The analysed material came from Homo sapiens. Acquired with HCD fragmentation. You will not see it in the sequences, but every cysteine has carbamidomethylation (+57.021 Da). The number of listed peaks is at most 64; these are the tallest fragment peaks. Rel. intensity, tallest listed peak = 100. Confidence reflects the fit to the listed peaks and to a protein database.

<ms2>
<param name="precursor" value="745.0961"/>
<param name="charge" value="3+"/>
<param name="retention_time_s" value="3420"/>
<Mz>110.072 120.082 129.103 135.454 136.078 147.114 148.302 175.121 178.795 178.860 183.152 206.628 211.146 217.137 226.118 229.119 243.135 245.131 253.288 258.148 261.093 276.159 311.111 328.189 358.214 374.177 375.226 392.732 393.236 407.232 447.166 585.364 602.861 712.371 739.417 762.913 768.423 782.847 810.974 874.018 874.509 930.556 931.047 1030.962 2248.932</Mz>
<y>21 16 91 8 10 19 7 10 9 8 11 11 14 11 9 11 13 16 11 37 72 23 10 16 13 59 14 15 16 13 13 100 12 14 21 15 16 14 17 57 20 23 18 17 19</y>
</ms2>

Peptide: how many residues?
A total of 19 residues.

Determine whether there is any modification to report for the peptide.
No reportable modification.

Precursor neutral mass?
2232.266 Da, where the mass equals 3 times (m/z − 1.00728).

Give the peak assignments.
mz,ion
147.114,y1
276.159,y2
375.226,y3
585.364,y5
602.861,y10++
874.018,y15++
930.556,y16++
261.093,b2
374.177,b3
768.423,b13++
129.103,y1-H2O
258.148,y2-H2O
739.417,precursor-NH3+++
183.152,internal-IP-CO
211.146,internal-IP
229.119,internal-VE
243.135,internal-EL
110.072,imm H

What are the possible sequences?
MELLKTLAEHQQLIPLVEK
ID confidence: very strong

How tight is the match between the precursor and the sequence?
m/z (calc) = 745.0923; error = +5.1 ppm.

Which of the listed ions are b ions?
b2, b3 and b13.